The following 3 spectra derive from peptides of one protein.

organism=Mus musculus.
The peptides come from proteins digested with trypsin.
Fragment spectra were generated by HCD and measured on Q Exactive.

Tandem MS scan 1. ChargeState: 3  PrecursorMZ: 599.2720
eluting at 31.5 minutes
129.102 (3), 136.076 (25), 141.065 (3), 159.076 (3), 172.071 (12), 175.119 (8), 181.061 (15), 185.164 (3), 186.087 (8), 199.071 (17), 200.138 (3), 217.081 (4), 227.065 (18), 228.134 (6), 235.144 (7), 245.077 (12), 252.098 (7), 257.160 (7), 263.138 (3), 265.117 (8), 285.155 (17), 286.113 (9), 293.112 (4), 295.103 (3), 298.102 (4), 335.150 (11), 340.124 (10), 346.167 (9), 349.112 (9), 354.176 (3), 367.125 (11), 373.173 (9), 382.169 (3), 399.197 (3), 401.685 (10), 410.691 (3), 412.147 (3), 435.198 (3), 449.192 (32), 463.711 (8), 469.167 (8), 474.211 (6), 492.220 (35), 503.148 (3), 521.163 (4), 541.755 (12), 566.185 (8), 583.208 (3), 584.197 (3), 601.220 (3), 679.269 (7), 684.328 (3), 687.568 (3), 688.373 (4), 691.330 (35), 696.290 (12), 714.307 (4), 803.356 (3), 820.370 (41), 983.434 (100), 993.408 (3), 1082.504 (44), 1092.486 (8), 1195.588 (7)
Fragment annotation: 175.12 -> y1 | 335.15 -> y2 | 449.19 -> y3 | 691.33 -> y4 | 346.17 -> y4^2+ | 820.37 -> y5 | 410.69 -> y5^2+ | 983.43 -> y6 | 492.22 -> y6^2+ | 1082.50 -> y7 | 541.76 -> y7^2+ | 1195.59 -> y8 | 245.08 -> b2 | 601.22 -> b6 | 714.31 -> b7 | 401.69 -> y5-H2O^2+ | 227.07 -> b2-H2O | 298.10 -> b3-H2O | 412.15 -> b4-H2O | 469.17 -> b5-H2O | 583.21 -> b6-H2O | 584.20 -> b6-NH3 | 696.29 -> b7-H2O | 217.08 -> a2 | 172.07 -> int NG | 186.09 -> int AN | 200.14 -> int NI-CO | 228.13 -> int NI | 235.14 -> int VY-CO | 263.14 -> int VY | 265.12 -> int YE-CO | 285.16 -> int GNI | 286.11 -> int NGN | 293.11 -> int YE | 399.20 -> int NGNI | 136.08 -> Y immonium
Top hit: EDANGNIVYEK(gg)NC(cam)R (very strong)

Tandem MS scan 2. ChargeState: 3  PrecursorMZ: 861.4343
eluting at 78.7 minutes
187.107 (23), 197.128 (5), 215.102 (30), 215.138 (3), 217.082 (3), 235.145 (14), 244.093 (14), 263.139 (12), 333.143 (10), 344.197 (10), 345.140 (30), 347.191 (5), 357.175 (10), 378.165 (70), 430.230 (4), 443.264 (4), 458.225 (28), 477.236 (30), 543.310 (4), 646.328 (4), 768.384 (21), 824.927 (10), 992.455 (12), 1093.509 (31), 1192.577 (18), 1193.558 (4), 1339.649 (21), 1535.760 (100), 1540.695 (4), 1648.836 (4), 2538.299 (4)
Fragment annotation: 646.33 -> y4 | 992.46 -> y7 | 1093.51 -> y8 | 1192.58 -> y9 | 1339.65 -> y10 | 1535.76 -> y12 | 768.38 -> y12^2+ | 1648.84 -> y13 | 824.93 -> y13^2+ | 215.10 -> b2 | 378.17 -> b3 | 477.24 -> b4 | 187.11 -> a2 | 197.13 -> int PV | 215.14 -> int IT | 217.08 -> int TD | 235.15 -> int VY-CO | 244.09 -> int DQ | 263.14 -> int VY | 344.20 -> int PVF | 345.14 -> int TDQ | 357.18 -> int DQI | 443.26 -> int PVFV | 458.23 -> int ITDQ
Top hit: DVYVITDQIPVFVTMSQK(gg)NDR (very strong)

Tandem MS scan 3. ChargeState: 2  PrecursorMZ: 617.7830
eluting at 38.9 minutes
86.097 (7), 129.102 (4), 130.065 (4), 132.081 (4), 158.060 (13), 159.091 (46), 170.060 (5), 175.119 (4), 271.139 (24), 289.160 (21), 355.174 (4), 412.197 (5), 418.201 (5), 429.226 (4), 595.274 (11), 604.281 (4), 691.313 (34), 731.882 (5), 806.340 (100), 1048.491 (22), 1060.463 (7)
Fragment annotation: 175.12 -> y1 | 289.16 -> y3 | 418.20 -> y4 | 604.28 -> y5 | 691.31 -> y6 | 806.34 -> y7 | 1048.49 -> y8 | 429.23 -> b2 | 1060.46 -> b8 | 412.20 -> b2-NH3 | 159.09 -> W immonium
Top hit: WK(gg)DSWEGGR (very strong)

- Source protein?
  Transmembrane glycoprotein NMB (Gpnmb, Q99P91).

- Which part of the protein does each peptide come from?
  WKDSWEGGR (69-77), EDANGNIVYEKNCR (108-121), DVYVITDQIPVFVTMSQKNDR (228-248).

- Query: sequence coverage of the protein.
  The peptides include 44 of the 574 residues of the protein (8%).